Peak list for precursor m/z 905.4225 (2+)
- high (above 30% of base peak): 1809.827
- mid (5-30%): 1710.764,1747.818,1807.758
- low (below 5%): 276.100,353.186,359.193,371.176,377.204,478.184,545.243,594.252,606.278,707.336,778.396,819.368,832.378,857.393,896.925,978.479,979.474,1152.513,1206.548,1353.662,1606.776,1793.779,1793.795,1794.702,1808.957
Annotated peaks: [(377.204, "y3"), (778.396, "y8"), (978.479, "y10"), (1152.513, "y11"), (1710.764, "y16"), (371.176, "b3"), (545.243, "b5"), (832.378, "b7"), (359.193, "y3-H2O"), (896.925, "precursor-NH3^2")]
Peptide candidates:
#1 VPC[+71.0371]SSLC[+71.0371]AESSGAVETK, probability 0.90
PTMs: propionamide on C3 and propionamide on C7
Precursor error: +1.1 ppm
Intensity explained: 13%
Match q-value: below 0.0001
Taxon: Homo sapiens
Stretches of unproven order: P2-C3, A8-E9, S10-V14, E15-K17

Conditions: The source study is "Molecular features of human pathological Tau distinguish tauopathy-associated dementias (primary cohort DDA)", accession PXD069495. Organism: Homo sapiens. Enzyme: trypsin. MS instrument: timsTOF Pro.